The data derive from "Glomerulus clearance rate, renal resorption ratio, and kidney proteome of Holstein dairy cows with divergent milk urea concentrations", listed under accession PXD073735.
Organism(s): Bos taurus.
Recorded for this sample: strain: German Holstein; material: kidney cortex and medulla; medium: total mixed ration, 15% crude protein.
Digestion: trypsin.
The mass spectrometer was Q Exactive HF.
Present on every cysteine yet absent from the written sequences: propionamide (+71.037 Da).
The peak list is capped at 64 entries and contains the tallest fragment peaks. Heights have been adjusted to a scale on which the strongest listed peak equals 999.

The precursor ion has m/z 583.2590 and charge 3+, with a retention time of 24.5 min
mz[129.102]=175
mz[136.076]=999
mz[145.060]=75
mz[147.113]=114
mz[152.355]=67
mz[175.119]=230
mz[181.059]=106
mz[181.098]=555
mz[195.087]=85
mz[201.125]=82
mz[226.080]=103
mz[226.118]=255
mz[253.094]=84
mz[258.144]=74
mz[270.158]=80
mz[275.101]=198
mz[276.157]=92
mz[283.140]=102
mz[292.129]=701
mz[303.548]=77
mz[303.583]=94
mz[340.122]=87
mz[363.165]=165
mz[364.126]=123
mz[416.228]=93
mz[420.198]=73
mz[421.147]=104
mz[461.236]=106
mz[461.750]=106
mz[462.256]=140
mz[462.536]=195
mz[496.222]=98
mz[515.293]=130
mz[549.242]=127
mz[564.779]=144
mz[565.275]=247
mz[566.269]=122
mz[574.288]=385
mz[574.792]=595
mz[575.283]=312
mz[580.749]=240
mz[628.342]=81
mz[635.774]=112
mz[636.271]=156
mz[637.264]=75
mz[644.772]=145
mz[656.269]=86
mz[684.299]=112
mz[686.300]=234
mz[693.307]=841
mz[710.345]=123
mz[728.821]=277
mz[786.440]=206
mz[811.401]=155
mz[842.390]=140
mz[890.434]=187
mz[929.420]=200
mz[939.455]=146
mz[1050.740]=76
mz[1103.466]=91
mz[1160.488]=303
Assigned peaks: 175.119 -> y1, 420.198 -> y3, 549.242 -> y4, 686.300 -> y5, 842.390 -> y7, 929.420 -> y8, 1103.466 -> y9, 1160.488 -> y10, 580.749 -> y10^2+, 644.772 -> y11^2+, 693.307 -> y12^2+, 462.536 -> y12^3+, 728.821 -> y13^2+, 292.129 -> b2, 363.165 -> b3, 635.774 -> y11-H2O^2+, 636.271 -> y11-NH3^2+, 684.299 -> y12-H2O^2+, 275.101 -> b2-NH3, 656.269 -> b12-NH3^2+, 145.060 -> internal-SG, 226.118 -> internal-PQ, 283.140 -> internal-PQG, 136.076 -> imm(Y)
Call: YQAPQGCSGVHECAR (secure, 99%)
Mods: only the fixed ones
Calculated monoisotopic mass: 1746.7566 Da
Error: -0.8 ppm
Intensity explained: 52%
Bond coverage: 11 of 14
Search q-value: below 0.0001
Protein: Pre-B-cell leukemia transcription factor-interacting protein 1 (PBXIP1, A6QLY7)
Protein positions: 583-597
Organism: Bos taurus